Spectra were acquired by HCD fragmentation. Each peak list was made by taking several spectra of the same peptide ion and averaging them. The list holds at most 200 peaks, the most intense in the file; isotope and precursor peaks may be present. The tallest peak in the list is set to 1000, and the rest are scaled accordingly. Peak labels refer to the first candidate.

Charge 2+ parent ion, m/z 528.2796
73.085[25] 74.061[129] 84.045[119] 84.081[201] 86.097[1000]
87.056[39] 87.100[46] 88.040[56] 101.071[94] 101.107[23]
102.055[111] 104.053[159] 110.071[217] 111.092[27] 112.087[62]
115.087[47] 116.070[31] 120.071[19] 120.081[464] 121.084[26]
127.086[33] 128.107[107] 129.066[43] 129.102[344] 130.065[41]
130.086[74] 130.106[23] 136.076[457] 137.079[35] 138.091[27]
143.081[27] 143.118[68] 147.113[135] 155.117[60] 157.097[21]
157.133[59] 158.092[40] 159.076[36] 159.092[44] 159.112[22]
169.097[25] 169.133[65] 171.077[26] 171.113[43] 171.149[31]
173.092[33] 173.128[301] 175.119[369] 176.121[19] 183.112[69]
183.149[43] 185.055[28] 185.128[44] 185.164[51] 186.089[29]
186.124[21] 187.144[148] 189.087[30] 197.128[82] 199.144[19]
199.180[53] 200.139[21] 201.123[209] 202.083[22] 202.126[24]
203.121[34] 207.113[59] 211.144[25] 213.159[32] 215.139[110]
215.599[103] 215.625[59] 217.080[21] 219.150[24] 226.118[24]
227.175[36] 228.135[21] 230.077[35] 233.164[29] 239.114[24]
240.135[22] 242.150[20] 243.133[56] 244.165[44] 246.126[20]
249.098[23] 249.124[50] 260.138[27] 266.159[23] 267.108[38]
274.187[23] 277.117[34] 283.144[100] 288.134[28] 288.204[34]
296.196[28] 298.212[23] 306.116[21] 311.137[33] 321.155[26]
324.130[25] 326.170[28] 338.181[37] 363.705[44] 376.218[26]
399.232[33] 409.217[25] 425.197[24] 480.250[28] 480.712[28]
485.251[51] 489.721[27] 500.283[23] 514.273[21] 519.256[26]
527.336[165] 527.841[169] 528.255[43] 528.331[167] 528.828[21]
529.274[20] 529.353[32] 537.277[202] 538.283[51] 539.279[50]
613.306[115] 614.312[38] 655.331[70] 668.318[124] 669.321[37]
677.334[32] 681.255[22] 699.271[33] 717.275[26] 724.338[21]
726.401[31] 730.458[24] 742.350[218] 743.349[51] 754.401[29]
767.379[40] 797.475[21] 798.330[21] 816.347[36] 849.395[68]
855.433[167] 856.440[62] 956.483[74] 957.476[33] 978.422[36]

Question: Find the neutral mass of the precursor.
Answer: With 1.00728 as the proton mass, (m/z − 1.00728) × 2 = 1054.545 Da.

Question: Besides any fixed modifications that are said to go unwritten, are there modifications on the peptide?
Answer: Modifications to report: none.

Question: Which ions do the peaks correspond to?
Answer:
74.06	T immonium
84.05	E-18 immonium
86.10	L/I immonium
87.10	L/I immonium 13C
101.07	Q immonium
102.06	E immonium
112.09	R-17 immonium
120.08	F immonium
121.08	F immonium 13C
136.08	Y immonium
137.08	Y immonium 13C
158.09	y(1)-17
173.13	a(2)
175.12	y(1)
176.12	y(1) 13C
183.11	b(2)-18
187.14	TI-28 internal
197.13	TI-18 internal
201.12	b(2)
202.13	b(2) 13C
215.14	TI internal
243.13	IE internal
283.14	FY-28 internal
296.20	b(3)-18
311.14	FY internal
321.16	y(2)-17
338.18	y(2)
485.25	y(3)
613.31	y(4)
614.31	y(4) 13C
724.34	y(5)-18
742.35	y(5)
743.35	y(5) 13C
855.43	y(6)
856.44	y(6) 13C
956.48	y(7)
957.48	y(7) 13C

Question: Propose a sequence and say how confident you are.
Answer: VTIEQFYR
P(correct): 0.99

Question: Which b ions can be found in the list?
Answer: b2.

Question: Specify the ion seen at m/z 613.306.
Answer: The signal at m/z 613.306 corresponds to y(4), namely the last 4 residues (QFYR), charge 1+.

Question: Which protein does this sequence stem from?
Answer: Peptide antibiotic transporter SbmA (sbmA, P0AFY6), residues 129 to 136.

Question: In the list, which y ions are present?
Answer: y1, y2, y3, y4, y5, y6 and y7.